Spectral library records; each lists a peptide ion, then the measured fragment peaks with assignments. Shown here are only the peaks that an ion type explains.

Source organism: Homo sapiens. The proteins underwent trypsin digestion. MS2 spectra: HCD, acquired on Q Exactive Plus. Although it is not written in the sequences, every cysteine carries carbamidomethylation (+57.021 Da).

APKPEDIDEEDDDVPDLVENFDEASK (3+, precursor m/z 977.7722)
120.081:25.8 imm(F),
129.102:72.2 y1-H2O,
130.086:14.4 y1-NH3,
141.102:25.4 a2,
147.113:31.4 y1,
169.098:18.6 b2,
234.145:27.1 y2,
280.165:19.2 b3-NH3,
297.192:20.5 b3,
326.171:100.0 internal PDL,
342.131:49.9 internal PED,
346.089:19.0 internal DDD,
374.120:18.3 internal DEE,
425.242:36.7 internal VPDL,
434.224:30.8 y4,
455.214:23.6 internal PEDI,
549.248:27.6 y5,
567.280:19.4 y10-H2O²⁺,
570.240:41.6 internal PEDID,
638.313:34.6 b6,
696.318:29.3 y6,
699.279:18.8 internal PEDIDE,
751.399:21.3 b7,
810.362:52.1 y7,
866.427:40.0 b8,
939.411:71.5 y8,
995.465:34.0 b9,
1038.470:43.6 y9,
1363.646:65.6 y12,
1469.598:34.3 b13,
1568.656:27.5 b14
Assignment confidence: 99%